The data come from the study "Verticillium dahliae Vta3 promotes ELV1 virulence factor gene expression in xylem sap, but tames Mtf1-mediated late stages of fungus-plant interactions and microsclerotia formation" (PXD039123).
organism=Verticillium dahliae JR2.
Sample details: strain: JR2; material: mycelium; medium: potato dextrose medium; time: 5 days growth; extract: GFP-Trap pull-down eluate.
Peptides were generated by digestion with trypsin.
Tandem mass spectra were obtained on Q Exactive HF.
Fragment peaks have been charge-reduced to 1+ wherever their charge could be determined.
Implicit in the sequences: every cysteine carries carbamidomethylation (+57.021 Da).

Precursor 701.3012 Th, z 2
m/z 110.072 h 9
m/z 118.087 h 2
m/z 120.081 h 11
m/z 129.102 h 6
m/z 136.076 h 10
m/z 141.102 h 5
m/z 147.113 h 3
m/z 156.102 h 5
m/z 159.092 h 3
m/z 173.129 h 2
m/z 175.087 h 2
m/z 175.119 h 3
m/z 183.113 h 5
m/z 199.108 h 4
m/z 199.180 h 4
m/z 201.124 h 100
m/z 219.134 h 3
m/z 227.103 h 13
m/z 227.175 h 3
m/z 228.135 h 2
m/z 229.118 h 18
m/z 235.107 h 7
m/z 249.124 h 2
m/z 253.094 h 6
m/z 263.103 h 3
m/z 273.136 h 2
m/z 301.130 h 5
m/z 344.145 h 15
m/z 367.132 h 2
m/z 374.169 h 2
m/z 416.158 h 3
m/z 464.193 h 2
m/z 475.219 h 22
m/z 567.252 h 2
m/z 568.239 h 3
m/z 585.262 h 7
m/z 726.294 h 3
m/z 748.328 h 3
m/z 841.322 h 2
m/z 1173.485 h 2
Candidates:
1) DIDFYYHDNTV: 99%
Modified residues: none | Formula: C64H84N14O22 | Calculated monoisotopic mass: 1400.5885 Da | Mass error: -0.4 ppm | Intensity explained: 70% | Protein match: Ubiquitin-conjugating enzyme E2 2 (BJF96_g4719, A0A2J8FFQ6) | Precursor neutral mass: 1400.588 Da | Residues whose order the peaks leave open: D1-I2, F4-Y5, H7-N9
What each peak is:
110.072: imm(H)
118.087: y1+
120.081: imm(F)
136.076: imm(Y)
201.124: a2+
219.134: y2+
229.118: b2+
235.107: internal DF-CO
253.094: internal HD
263.103: internal DF
273.136: internal YH-CO
301.130: internal YH
344.145: b3+
416.158: internal YHD
464.193: internal YYH
567.252: y5-H2O+
568.239: y5-NH3+
585.262: y5+
748.328: y6+
1173.485: y9+